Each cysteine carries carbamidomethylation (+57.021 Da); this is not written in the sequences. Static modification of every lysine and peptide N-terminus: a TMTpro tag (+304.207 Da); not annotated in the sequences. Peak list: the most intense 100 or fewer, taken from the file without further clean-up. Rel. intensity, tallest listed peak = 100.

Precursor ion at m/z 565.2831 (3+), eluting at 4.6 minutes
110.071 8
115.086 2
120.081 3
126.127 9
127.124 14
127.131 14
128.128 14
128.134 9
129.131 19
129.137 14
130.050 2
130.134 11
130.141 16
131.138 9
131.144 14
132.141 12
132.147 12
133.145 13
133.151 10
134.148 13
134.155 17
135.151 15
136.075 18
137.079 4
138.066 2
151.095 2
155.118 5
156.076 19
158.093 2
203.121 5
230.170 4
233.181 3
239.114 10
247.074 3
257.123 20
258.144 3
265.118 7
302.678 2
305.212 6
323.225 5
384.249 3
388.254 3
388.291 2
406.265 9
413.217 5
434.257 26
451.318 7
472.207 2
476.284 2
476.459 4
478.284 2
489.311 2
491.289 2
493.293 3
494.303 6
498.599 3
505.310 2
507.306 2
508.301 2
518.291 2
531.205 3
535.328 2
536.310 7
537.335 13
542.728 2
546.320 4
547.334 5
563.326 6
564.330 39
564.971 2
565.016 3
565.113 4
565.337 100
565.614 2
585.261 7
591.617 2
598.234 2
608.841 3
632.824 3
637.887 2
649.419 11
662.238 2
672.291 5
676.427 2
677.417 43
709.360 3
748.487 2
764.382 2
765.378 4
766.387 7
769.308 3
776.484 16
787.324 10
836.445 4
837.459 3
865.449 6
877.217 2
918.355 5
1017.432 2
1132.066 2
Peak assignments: 156.08 (y(1)), 257.12 (y(2)), 413.22 (y(4)), 585.26 (y(6)), 672.29 (y(7)), 787.32 (y(8)), 918.36 (y(9)), 1017.43 (y(10)), 406.27 (b(1)), 507.31 (b(2)), 677.42 (b(4)), 776.48 (b(5)), 138.07 (y(1)-H2O), 239.11 (y(2)-H2O), 769.31 (y(8)-H2O), 546.32 (b(3)-H2O), 649.42 (a(4)), 748.49 (a(5)), 258.14 (internal GVT), 110.07 (imm. H), 305.21 (cleaved tag), 126.13 (tag reporter), 127.12 (tag reporter), 127.13 (tag reporter), 128.13 (tag reporter), 128.13 (tag reporter), 129.13 (tag reporter), 129.14 (tag reporter), 130.13 (tag reporter), 130.14 (tag reporter), 131.14 (tag reporter), 131.14 (tag reporter), 132.14 (tag reporter), 132.15 (tag reporter), 133.15 (tag reporter), 133.15 (tag reporter), 134.15 (tag reporter), 134.16 (tag reporter), 135.15 (tag reporter)
Best hit: TTGIVMDSGDGVTH
Confidence in the match: near certain, 99%
Calculated mass: 1692.8313 Da
Mass error: -2.3 ppm
Intensity explained: 53%
Bonds covered: 10 of 13
Cleavage: one end was not made by the enzyme
Order taken from the database: G3-I4, G9-D10, G11-V12

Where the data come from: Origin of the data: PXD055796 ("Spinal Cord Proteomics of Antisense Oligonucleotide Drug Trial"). Sample from Homo sapiens. Sample conditions: run type: fraction series; material: spinal cord tissue; extract: high-pH reversed-phase peptide fraction; fraction: 55. Digestion: trypsin. Which instrument and fragmentation? Orbitrap Astral and HCD.